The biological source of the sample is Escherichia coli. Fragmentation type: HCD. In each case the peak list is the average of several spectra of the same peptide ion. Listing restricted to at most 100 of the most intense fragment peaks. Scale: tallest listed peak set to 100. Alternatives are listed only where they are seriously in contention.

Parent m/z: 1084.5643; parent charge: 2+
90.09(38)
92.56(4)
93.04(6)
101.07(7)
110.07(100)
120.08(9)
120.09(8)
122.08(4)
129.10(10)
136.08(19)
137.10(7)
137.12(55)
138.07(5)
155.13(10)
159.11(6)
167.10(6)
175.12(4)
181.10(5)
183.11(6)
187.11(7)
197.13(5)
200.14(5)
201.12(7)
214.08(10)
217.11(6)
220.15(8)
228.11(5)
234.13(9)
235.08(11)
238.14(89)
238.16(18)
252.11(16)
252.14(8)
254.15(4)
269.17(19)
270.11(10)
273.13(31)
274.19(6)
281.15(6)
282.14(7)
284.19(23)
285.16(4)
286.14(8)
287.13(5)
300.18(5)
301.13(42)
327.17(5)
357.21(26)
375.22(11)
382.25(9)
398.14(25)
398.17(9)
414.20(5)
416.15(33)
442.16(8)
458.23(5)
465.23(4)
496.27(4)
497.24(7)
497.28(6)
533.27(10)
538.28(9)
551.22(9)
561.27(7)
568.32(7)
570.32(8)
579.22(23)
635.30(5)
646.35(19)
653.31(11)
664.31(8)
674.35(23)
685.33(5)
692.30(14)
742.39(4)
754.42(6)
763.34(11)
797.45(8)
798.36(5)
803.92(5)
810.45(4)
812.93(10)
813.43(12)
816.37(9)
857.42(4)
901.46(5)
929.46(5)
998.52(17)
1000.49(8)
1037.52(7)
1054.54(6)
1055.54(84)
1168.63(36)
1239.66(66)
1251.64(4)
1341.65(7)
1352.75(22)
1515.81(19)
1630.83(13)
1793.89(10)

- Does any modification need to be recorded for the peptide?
  Yes. Modification entry: a heavy SILAC label on K2 and a heavy SILAC label on R21.

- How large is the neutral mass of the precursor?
  In daltons, 2167.114, from (m/z − 1.00728) × 2.

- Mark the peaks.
  immonium H = 110.07 | immonium Y = 136.08 | b2-H2O = 220.15 | b2 = 238.16 | y2-NH3 = 282.14 | int IGGG = 285.16 | b3-H2O = 357.21 | b3 = 375.22 | int HYD = 416.15 | int YDY = 442.16 | b4 = 538.28 | y5 = 570.32 | int HYDY = 579.22 | b5-H2O = 635.30 | b5 = 653.31 | y8 = 797.45 | b6-H2O = 798.36 | b6 = 816.37 | a7 = 901.46 | b7 = 929.46 | y11 = 998.52 | b8 = 1000.49 | y12-H2O = 1037.52 | y12 = 1055.54 | y13 = 1168.63 | y14 = 1239.66 | y15 = 1352.75 | y16 = 1515.81 | y17 = 1630.83 | y18 = 1793.89

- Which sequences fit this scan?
  TK[+8.0142]HYDYIAIGGGSGGIASINR[+10.0083] - secure

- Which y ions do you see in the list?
  y5, y8, y11, y12, y13, y14, y15, y16, y17 and y18.